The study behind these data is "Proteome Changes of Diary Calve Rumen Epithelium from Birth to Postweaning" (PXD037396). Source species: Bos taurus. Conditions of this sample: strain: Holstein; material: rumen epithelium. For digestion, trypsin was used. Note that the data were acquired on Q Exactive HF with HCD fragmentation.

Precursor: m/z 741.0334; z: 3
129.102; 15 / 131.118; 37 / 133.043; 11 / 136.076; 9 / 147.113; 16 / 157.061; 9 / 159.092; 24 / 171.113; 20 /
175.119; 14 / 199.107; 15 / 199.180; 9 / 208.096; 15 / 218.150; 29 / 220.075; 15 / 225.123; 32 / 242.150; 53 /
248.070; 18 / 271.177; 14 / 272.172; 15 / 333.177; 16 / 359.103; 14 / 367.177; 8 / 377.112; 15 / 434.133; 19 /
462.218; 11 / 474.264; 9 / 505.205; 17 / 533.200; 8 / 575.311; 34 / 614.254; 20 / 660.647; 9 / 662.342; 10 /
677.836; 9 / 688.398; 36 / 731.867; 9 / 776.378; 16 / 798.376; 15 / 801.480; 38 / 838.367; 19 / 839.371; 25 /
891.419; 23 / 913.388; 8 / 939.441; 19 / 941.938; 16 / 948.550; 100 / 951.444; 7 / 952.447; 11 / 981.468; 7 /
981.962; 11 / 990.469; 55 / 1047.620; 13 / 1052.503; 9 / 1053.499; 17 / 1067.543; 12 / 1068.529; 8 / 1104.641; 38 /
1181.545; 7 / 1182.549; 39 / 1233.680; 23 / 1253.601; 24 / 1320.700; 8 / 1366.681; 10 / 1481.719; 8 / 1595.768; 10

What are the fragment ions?
y1 at 147.113; y2 at 218.150; y3 at 333.177; y4 at 462.218; y5 at 575.311; y6 at 662.342; y7 at 776.378; y8 at 939.441; y9 at 1067.543; y10 at 1182.549; y11 at 1253.601; y12 at 1366.681; y13 at 1481.719; y14 at 1595.768; y14++ at 798.376; y15++ at 891.419; y16++ at 941.938; y17++ at 990.469; y17+++ at 660.647; b2 at 242.150; y1-H2O at 129.102; y17-H2O++ at 981.468; y17-NH3++ at 981.962; b2-NH3 at 225.123; b7-NH3 at 838.367; b8-NH3 at 951.444; int(PT-CO) at 171.113; int(PT) at 199.107; int(PTWND) at 614.254; immonium Y at 136.076; immonium W at 159.092

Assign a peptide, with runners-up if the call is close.
LQPTWNDLADKYNSLEDAK, 99%